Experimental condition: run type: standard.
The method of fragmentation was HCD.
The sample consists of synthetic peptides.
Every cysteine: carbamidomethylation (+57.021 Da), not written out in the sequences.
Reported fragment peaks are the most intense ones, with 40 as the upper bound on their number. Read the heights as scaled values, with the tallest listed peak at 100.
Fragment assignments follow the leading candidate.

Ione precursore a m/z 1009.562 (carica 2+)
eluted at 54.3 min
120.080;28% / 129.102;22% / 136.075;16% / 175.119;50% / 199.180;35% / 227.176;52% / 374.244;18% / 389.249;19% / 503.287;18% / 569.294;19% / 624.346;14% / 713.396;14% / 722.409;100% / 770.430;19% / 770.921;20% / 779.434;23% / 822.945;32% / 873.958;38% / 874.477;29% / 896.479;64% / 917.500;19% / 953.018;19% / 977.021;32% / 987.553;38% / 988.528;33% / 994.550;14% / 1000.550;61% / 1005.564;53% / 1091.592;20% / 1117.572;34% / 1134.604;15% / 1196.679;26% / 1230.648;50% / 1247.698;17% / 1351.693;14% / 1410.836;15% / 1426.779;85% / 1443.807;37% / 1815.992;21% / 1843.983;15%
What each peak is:
ion	m/z
y1+	175.12
y3+	389.25
y9+	1005.56
y9++	503.29
y10+	1134.60
y11+	1247.70
y11++	624.35
y13+	1443.81
y13++	722.41
y14++	779.43
y15++	822.95
y16++	896.48
y17++	953.02
b2+	227.18
b3+	374.24
b17+	1843.98
y6-NH3+	713.40
y7-NH3+	770.43
y8-NH3+	917.50
y9-H2O+	987.55
y9-NH3+	988.53
y10-NH3+	1117.57
y11-NH3+	1230.65
y13-NH3+	1426.78
y14-NH3++	770.92
a2+	199.18
prec-H2O++	1000.55
immonium F	120.08
Potential peptides:
* LLFSNPVLEAFGNARTLR (99%)
Modifications: none
Explained intensity: 79%
Backbone bonds with an ion: 10 of 17